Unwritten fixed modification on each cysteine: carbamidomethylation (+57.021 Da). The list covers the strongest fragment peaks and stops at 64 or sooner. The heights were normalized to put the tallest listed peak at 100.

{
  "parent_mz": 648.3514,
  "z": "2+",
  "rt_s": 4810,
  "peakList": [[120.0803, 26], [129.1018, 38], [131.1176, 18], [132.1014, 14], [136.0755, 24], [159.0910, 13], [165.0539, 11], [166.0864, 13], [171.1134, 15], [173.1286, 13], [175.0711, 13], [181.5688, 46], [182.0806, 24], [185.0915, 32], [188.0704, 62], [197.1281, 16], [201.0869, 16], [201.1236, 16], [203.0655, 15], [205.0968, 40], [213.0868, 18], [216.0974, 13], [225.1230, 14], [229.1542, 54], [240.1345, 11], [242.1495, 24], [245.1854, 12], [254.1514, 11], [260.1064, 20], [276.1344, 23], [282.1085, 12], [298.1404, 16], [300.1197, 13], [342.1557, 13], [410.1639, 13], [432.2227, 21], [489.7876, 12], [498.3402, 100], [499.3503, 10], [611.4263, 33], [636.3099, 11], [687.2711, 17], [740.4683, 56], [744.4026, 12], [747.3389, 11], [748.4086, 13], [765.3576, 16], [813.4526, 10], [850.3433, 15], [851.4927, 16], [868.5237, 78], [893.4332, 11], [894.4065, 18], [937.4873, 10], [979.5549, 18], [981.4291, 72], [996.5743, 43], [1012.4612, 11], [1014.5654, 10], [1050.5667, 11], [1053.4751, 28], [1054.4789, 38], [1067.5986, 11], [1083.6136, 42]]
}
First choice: DPSQQELPRLL (confidence 0.99)
Chemical formula: C56H94N16O19
Precursor mass error: +0.1 ppm
Matched intensity: 34%
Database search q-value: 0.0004
From protein: Fatty acid synthase (FASN, P49327)
Protein positions: 1172-1182
Species: Homo sapiens
Observed mass: 1294.688 Da
Specificity: one end was not made by the enzyme
Residues the ladder does not order: D1-P2, P8-R9
Annotated peaks: y1 (132.1014), y2 (245.1854), y4 (498.3402), y5 (611.4263), y6 (740.4683), y7 (868.5237), y8 (996.5743), y9 (1083.6136), b2 (213.0868), b3 (300.1197), y7-NH3 (851.4927), y8-NH3 (979.5549), y8-H2O++ (489.7876), b3-H2O (282.1085), b4-H2O (410.1639), a2 (185.0915)

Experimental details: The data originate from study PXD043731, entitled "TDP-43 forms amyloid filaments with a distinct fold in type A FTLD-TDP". Source organism: Homo sapiens. The digestion used chymotrypsin. Instrument and fragmentation method: Orbitrap Eclipse, HCD.